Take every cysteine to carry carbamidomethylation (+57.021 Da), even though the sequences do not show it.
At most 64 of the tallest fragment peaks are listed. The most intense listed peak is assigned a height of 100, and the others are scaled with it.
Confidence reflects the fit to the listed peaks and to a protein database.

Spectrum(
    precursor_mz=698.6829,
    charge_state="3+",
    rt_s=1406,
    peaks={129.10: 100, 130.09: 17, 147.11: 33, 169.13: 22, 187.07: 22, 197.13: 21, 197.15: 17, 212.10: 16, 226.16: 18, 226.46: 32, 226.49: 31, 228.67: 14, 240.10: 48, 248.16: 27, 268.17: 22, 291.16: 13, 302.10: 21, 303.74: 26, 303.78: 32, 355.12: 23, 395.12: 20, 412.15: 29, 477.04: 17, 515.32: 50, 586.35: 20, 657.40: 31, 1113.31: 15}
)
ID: [Gln->pyro-Glu]-QQDGEEPKKDEAVAAPVATK (90%)
Mods: cyclisation to pyroglutamate on the N-terminus
Chemical formula: C89H144N24O34
Monoisotopic mass: 2093.0277 Da
Share of listed intensity explained: 73%
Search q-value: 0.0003
Source protein: Failed axon connections (fax, Q95RI5)
Location: 66-85
Peak annotations: y1+ 147.11, y2+ 248.16, y5+ 515.32, y6+ 586.35, y7+ 657.40, b2+ 240.10, b3+ 355.12, b4+ 412.15, y1-H2O+ 129.10, y1-NH3+ 130.09, b4-NH3+ 395.12, a2+ 212.10, int PV-CO 169.13, int GE 187.07, int PV 197.13, int PK 226.16, int APV 268.17, int DGE 302.10

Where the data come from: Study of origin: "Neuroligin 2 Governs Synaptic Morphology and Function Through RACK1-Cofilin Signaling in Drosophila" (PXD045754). Biological source: Drosophila melanogaster. Conditions of this sample: extract: affinity pull-down. Digestion was done with trypsin. The measurements used Q Exactive as the mass spectrometer and HCD for fragmentation.